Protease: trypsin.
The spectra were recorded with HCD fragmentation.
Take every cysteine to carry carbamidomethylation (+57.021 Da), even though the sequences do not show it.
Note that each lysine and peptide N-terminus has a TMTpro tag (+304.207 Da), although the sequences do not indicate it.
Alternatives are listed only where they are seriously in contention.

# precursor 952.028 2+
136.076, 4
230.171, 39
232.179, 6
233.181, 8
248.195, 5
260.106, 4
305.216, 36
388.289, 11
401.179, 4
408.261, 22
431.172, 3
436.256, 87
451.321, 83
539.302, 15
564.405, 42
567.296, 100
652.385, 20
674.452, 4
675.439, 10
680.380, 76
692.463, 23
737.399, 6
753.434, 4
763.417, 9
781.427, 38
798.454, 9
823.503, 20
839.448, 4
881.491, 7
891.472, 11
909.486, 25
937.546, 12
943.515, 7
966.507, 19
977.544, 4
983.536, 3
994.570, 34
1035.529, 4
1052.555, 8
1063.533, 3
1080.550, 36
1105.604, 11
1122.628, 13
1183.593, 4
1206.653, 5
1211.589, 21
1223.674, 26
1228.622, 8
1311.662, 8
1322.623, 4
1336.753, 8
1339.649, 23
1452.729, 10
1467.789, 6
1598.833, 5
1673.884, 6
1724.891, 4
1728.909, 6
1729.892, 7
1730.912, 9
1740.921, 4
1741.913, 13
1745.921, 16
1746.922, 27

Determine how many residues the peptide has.
A total of 11 residues.

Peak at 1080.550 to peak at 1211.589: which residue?
The spacing comes out at 131.039. That corresponds to methionine (M), residue mass 131.040.

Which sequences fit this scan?
* MMITQGNMQLK [0.99]

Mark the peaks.
ion	m/z
MQ internal	260.106
cleaved tag	305.216
TQGN internal	401.179
a1	408.261
QGNM internal	431.172
b1	436.256
y1	451.321
a2	539.302
y2	564.405
b2	567.296
a3	652.385
y3-18	674.452
y3-17	675.439
b3	680.380
y3	692.463
a4	753.434
b4-18	763.417
b4	781.427
y4	823.503
a5	881.491
b5-18	891.472
b5	909.486
y5	937.546
prec-17^2	943.515
b6	966.507
y6-17	977.544
y6	994.570
a7	1052.555
b7-17	1063.533
b7	1080.550
y7-17	1105.604
y7	1122.628
a8	1183.593
y8-17	1206.653
b8	1211.589
y8	1223.674
a9	1311.662
b9-17	1322.623
y9	1336.753
b9	1339.649
b10	1452.729
y10	1467.789

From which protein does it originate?
LYR motif-containing protein 2 (LYRM2, Q9NU23), residues 67 to 77.